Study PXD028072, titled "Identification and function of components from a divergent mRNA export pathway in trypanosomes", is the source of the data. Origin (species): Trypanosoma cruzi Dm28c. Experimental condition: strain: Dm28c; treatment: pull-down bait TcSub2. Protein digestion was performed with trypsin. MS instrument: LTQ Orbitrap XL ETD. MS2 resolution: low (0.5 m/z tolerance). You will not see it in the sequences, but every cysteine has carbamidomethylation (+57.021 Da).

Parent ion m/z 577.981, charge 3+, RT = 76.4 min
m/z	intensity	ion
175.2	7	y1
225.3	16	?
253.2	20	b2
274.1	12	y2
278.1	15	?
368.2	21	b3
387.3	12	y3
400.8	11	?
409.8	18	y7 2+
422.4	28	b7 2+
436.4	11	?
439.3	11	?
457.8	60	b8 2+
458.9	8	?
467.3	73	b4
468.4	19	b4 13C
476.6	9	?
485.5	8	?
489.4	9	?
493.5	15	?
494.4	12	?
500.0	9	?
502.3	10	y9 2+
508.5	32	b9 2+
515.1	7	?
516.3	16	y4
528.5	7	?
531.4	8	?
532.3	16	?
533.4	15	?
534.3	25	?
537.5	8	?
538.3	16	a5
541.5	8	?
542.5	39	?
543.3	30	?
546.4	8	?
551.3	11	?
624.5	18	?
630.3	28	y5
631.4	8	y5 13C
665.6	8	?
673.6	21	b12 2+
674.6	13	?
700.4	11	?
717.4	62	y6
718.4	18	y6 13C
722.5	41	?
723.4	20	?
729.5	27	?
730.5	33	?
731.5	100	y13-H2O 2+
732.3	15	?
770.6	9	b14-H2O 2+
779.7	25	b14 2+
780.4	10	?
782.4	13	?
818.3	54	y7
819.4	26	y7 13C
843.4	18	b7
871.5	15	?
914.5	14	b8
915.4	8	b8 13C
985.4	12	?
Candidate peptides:
- [Delta:H(2)C(2)]-ILDVVYNATSNELVR, 85%
Modified residues: an acetaldehyde adduct on the N-terminus
Calculated mass: 1730.9203 Da
Matched intensity: 57%
Bonds covered: 12 of 14
From protein: 40S ribosomal protein S8 (TCDM_07254, V5BJK3)
Location: 113-127
Residues whose order the peaks leave open: I1-L2, V5-Y6